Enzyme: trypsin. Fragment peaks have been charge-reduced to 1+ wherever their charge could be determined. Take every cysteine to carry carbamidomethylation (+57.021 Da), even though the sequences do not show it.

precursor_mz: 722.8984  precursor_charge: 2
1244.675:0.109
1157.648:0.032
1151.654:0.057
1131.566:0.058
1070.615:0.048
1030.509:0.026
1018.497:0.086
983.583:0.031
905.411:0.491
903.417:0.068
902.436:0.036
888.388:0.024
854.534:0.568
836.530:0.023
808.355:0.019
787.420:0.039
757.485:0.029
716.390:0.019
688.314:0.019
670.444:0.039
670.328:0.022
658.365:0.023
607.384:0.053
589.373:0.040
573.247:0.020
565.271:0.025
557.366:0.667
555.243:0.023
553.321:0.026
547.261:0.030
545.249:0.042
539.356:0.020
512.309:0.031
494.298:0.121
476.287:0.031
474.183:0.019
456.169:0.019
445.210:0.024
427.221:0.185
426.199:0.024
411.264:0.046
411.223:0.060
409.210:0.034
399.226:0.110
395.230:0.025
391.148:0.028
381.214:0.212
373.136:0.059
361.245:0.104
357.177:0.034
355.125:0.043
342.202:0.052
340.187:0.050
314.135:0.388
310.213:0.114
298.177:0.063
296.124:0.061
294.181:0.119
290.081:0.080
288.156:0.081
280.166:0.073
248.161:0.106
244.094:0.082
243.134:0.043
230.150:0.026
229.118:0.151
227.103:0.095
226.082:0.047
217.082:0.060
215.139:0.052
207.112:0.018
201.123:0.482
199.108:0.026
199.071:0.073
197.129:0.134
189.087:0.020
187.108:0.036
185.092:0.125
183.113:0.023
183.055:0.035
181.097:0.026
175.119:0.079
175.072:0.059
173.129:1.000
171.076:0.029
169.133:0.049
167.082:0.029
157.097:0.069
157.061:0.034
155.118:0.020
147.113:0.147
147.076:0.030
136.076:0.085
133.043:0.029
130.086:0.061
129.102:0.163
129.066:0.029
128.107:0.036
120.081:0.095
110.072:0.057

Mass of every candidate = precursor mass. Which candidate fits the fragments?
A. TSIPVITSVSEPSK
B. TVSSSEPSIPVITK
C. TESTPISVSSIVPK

Option: B; peptide: TVSSSEPSIPVITK. Ion types: b and y; matched: 4 for A, 14 for B and 2 for C.

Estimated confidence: 99%
What each peak is:
y1-H2O: 129.102
y1-NH3: 130.086
SS-CO internal: 147.076
y1: 147.113
SS-H2O internal: 157.061
PS-CO internal: 157.097
PS-H2O internal: 167.082
PV-CO internal: 169.133
a2: 173.129
SS internal: 175.072
b2-H2O: 183.113
PS internal: 185.092
VS internal: 187.108
SE-CO internal: 189.087
PV internal: 197.129
SE-H2O internal: 199.071
EP-CO internal: 199.108
b2: 201.123
IT internal: 215.139
SE internal: 217.082
EP internal: 227.103
y2-H2O: 230.150
y2: 248.161
PSI-H2O internal: 280.166
b3: 288.156
SEP-H2O internal: 296.124
PSI internal: 298.177
IPV internal: 310.213
SEP internal: 314.135
b4-H2O: 357.177
y3: 361.245
SSSE internal: 391.148
PSIP internal: 395.230
EPSI internal: 427.221
PSIPV internal: 494.298
y5-H2O: 539.356
y5: 557.366
b6-H2O: 573.247
PSIPVI internal: 607.384
y6: 670.444
b7: 688.314
y7: 757.485
y8-H2O: 836.530
y8: 854.534
y9: 983.583
y10: 1070.615
y11: 1157.648
y12: 1244.675